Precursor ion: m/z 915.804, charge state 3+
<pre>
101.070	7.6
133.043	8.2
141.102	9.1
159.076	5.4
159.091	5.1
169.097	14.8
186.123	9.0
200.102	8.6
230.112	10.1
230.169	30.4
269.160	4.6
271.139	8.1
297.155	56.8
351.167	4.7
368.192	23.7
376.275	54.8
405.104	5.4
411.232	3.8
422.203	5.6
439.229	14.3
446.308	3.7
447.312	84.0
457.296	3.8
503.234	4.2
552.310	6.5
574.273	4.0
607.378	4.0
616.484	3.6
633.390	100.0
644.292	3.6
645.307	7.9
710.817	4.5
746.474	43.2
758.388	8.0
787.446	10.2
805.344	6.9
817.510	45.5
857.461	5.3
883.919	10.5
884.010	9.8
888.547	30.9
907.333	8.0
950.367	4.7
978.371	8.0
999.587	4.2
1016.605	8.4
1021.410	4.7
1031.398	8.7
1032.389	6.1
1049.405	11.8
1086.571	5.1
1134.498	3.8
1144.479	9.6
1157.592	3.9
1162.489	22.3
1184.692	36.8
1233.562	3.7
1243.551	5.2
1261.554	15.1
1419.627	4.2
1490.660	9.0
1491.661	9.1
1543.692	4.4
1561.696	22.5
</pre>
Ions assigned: y3 633.390, y2 447.312, int(PAQ) 297.155, y1 376.275, y5 817.510, y4 746.474, y9 1184.692, y6 888.547, tag ion 230.169, int(APAQ) 368.192, b16 1561.696, b11 1162.489, b12 1261.554, int(AP) 169.097, int(PAQAA) 439.229, b10 1049.405, int(TGA) 230.112, b11-H2O 1144.479, int(AP-CO) 141.102, b15 M+1 1491.661, b15 1490.660, b10-H2O 1031.398, int(AQ) 200.102, y7 1016.605, Imm-C(cam) 133.043, int(AQA) 271.139, b8 907.333, b9 978.371, Imm-Q 101.070, int(PAQAAL) 552.310, b10-NH3 1032.389, int(TG) 159.076, b3 405.104, b12-H2O 1243.551, Imm-W 159.091, a10 1021.410, b16-H2O 1543.692, b14 1419.627, y7-NH3 999.587, int(PGPNH) 503.234, int(PGPNHA) 574.273, a11 1134.498, a12 1233.562
Plausible peptides:
  EDC[Carbamidomethyl]PGPNHAALVTGAAPAQAALWAK[TMT6plex] (confident, 99%)
Modifications: carbamidomethylation on C3 and a TMT 6/10/11-plex tag on K25
Chemical formula: C118[13C]4H190N33[15N]O36S
Theoretical neutral mass: 2744.3907 Da
Share of listed intensity explained: 86%
Backbone bonds with an ion: 16 of 24
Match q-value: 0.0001
Measured neutral mass: 2744.390 Da

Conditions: In terms of species, the sample is from Felis catus. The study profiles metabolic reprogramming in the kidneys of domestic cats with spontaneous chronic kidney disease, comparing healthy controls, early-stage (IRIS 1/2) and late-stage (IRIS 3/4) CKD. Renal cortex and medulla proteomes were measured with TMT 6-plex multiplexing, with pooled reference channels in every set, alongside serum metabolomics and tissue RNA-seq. Digestion was done with trypsin. Which instrument? Orbitrap Fusion Lumos.